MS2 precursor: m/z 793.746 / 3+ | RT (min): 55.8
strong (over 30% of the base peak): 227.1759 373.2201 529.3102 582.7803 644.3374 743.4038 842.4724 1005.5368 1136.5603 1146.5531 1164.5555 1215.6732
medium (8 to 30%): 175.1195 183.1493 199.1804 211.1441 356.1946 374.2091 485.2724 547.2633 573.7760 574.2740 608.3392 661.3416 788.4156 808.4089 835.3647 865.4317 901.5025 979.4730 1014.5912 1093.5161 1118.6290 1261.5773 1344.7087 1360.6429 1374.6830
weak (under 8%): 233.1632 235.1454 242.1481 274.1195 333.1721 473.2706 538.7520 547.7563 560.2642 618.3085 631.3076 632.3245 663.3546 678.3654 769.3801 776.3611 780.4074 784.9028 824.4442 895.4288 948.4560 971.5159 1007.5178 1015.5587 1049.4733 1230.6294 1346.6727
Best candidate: VRGFNSFGNNAPLYVVDGVPTR (secure)
Modifications: none
Chemical formula: C107H163N31O31
Bond coverage: 14 of 21
Measured neutral mass: 2378.216 Da
Order not fixed by the main ion series: V1-S6, G18-V19, P20-T21
Ions assigned: 1215.6732: y11; 529.3102: y5; 743.4038: y7; 1164.5555: b11; 1005.5368: y9; 842.4724: y8; 644.3374: y6; 1146.5531: b11-H2O; 373.2201: y3; 582.7803: b11++; 1136.5603: a11; 183.1493: PL-CO internal; 211.1441: PL internal; 574.2740: b11-H2O++ M+1; 573.7760: b11-H2O++; 374.2091: PLY internal; 1093.5161: b10; 979.4730: b9; 1118.6290: y10; 547.2633: b10++; 808.4089: b7; 661.3416: b6; 356.1946: y3-NH3; 175.1195: y1; 608.3392: y11++; 865.4317: b8; 1374.6830: b13; 538.7520: b10-NH3++; 769.3801: b14++; 631.3076: b12++

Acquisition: Taxon: Maribacter sp. MAR_2009_72. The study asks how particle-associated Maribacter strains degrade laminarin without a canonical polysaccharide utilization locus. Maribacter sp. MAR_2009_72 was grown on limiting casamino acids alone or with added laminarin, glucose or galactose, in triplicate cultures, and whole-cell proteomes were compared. Sample details: strain: MAR_2009_72 (DSM 29384); material: cells; medium: HaHa_100V with 0.3 g/L casamino acids; treatment: galactose; dose: 2 g/L; time: harvest at OD600 0.25. Proteins were cut into peptides with trypsin. Note that the data were acquired on Q Exactive HF with HCD fragmentation.